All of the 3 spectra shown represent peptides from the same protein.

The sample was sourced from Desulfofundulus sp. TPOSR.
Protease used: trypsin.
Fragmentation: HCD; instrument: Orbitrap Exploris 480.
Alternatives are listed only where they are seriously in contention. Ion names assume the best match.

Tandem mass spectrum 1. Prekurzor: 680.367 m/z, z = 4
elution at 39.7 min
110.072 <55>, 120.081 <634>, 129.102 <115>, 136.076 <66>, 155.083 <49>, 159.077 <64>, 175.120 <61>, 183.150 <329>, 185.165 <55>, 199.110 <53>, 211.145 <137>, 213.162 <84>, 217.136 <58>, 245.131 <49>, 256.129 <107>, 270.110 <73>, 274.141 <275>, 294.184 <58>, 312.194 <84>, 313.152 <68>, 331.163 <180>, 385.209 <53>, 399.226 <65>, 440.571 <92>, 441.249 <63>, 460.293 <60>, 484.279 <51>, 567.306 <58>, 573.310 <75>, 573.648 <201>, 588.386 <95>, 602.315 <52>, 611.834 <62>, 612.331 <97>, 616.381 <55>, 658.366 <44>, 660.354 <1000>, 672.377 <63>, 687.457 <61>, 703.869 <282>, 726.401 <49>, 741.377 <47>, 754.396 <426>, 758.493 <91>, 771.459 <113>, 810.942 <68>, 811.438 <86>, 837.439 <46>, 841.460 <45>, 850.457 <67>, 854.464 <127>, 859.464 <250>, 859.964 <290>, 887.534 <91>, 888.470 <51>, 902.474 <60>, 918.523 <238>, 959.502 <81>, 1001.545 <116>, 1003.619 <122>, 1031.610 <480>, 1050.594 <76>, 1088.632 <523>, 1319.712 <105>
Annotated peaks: 175.120 = y1 +R; 460.293 = y4 +TIA; 588.386 = y5 +K; 687.457 = y6 +V; 758.493 = y7 +A; 887.534 = y8 +E; 1050.594 = y9 +Y; 611.834 = y11(2+) +GD; 1319.712 = y12 +P; 660.354 = y12(2+); 440.571 = y12(3+); 703.869 = y13(2+) +S; 754.396 = y14(2+) +T; 810.942 = y15(2+) +I; 859.464 = y16(2+) +P; 573.310 = y16(3+); 385.209 = b4; 484.279 = b5 +V; 726.401 = b7 +IE; 854.464 = b9 +AG; 1001.545 = b10 +F; 850.457 = y16-H2O(2+); 155.083 = internal PG; 183.150 = internal PI-CO; 185.165 = internal VI-CO; 211.145 = internal PI; 213.162 = internal VI; 217.136 = internal FP-CO; 245.131 = internal FP; 270.110 = internal PGD; 294.184 = internal PIT-H2O; 312.194 = internal PIT; 399.226 = internal PITS; 120.081 = Imm-F; 136.076 = Imm-Y; 811.438 = y15(2+) iso1; 859.964 = y16(2+) iso1
Proposed peptides:
1. LGVDVIEAGFPITSPGDYEAVKTIAR (0.99)

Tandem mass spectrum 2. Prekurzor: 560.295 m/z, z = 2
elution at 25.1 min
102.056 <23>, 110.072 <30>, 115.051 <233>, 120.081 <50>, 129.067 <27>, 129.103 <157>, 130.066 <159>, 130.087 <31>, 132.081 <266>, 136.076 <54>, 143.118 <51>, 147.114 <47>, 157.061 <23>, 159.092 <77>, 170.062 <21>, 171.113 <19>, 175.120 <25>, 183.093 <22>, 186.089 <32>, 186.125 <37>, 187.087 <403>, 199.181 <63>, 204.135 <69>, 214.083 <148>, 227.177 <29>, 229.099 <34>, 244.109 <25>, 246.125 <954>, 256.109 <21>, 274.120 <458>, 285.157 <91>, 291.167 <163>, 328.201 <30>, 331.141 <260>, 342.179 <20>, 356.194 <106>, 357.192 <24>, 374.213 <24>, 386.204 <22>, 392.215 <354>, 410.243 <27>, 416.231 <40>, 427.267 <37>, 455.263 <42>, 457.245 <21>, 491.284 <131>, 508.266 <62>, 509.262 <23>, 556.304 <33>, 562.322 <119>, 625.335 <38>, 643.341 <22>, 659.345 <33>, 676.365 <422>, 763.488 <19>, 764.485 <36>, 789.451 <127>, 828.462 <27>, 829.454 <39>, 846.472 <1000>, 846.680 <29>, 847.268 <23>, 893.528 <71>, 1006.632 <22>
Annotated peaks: 147.114 = y1 +K; 204.135 = y2 +G; 291.167 = y3 +S; 392.215 = y4 +T; 491.284 = y5 +V; 562.322 = y6 +A; 676.365 = y7 +N; 789.451 = y8 +I; 846.472 = y9 +G; 274.120 = b2 +SW; 331.141 = b3 +G; 129.103 = y1-H2O; 130.087 = y1-NH3; 186.125 = y2-H2O; 828.462 = y9-H2O; 508.266 = y10-NH3(2+); 256.109 = b2-H2O; 246.125 = a2; 143.118 = internal GI-CO; 171.113 = internal GI; 186.089 = internal NA; 244.109 = internal WG; 285.157 = internal GIN; 356.194 = internal GINA; 357.192 = internal WGI; 386.204 = internal NAVT; 159.092 = Imm-W
Proposed peptides:
1. SWGINAVTSGK (0.99)

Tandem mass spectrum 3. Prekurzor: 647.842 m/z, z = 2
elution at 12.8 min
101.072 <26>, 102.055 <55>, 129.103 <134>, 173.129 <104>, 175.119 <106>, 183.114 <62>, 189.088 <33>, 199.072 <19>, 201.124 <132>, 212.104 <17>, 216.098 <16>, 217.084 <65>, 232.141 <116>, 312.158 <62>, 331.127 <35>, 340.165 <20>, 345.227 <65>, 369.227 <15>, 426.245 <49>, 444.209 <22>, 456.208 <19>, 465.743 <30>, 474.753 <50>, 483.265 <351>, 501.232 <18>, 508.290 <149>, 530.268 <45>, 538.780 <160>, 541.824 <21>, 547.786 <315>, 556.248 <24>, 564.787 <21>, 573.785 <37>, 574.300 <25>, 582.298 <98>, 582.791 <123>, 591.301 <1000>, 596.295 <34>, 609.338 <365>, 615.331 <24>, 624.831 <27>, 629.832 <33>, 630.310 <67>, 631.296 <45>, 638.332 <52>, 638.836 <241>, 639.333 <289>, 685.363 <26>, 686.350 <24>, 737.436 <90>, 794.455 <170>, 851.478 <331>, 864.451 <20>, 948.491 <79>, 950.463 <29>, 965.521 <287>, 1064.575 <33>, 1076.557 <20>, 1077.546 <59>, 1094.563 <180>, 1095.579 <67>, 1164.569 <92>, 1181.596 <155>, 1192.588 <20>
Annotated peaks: 175.119 = y1 +R; 232.141 = y2 +G; 345.227 = y3 +L; 508.290 = y4 +Y; 609.338 = y5 +T; 737.436 = y6 +K; 794.455 = y7 +G; 851.478 = y8 +G; 426.245 = y8(2+); 965.521 = y9 +N; 483.265 = y9(2+); 1094.563 = y10 +E; 547.786 = y10(2+); 1181.596 = y11 +S; 591.301 = y11(2+); 201.124 = b2 +IS; 444.209 = b4 +EN; 501.232 = b5 +G; 686.350 = b7 +GK; 950.463 = b9 +TY; 948.491 = y9-NH3; 474.753 = y9-NH3(2+); 1076.557 = y10-H2O; 1077.546 = y10-NH3; 538.780 = y10-H2O(2+); 1164.569 = y11-NH3; 582.298 = y11-H2O(2+); 582.791 = y11-NH3(2+); 183.114 = b2-H2O; 312.158 = b3-H2O; 173.129 = a2; 638.836 = precursor-H2O(2+); 639.333 = precursor-NH3(2+); 189.088 = internal SE-CO; 199.072 = internal SE-H2O; 217.084 = internal SE; 331.127 = internal SEN; 102.055 = Imm-E
Proposed peptides:
1. ISENGGKTYLGR (0.99)

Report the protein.
2-isopropylmalate synthase (leuA, A0A1M6E579, Desulfofundulus thermosubterraneus).

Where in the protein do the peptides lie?
LGVDVIEAGFPITSPGDYEAVKTIAR (38-63), SWGINAVTSGK (447-457), ISENGGKTYLGR (467-478).

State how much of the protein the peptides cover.
covered=49; length=514 residues; coverage=10%